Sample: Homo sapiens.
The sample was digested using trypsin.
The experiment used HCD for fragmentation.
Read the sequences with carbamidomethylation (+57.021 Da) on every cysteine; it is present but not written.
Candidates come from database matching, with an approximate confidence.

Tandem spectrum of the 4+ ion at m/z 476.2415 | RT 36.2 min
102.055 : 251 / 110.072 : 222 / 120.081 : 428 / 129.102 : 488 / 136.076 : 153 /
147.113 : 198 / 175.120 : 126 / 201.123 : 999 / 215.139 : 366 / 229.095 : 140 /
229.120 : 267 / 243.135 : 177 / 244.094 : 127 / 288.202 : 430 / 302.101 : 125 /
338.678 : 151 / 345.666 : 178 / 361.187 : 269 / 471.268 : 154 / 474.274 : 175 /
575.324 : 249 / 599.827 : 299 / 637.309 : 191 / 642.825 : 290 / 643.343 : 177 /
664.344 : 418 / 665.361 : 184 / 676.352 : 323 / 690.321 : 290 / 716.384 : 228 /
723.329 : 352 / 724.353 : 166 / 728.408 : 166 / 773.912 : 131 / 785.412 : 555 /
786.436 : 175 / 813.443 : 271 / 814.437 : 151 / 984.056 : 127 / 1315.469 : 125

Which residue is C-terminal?
R = arginine.

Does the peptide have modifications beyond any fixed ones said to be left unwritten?
No, none to report.

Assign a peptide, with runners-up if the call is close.
LENNFDDIKHTTLGER
Match confidence: 0.99

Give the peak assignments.
m/z 175.120: y1
m/z 361.187: y3
m/z 474.274: y4
m/z 575.324: y5
m/z 676.352: y6
m/z 813.443: y7
m/z 471.268: y8(2+)
m/z 642.825: y11(2+)
m/z 716.384: y12(2+)
m/z 243.135: b2
m/z 229.120: y4-17(2+)
m/z 215.139: a2
m/z 102.055: imm E
m/z 110.072: imm H
m/z 120.081: imm F

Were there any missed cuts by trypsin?
Missed cleavage count: 1; located after K9.

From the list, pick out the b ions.
b2.

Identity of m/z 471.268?
m/z 471.268, ion y8(2+), the last 8 residues (KHTTLGER), charge 2+.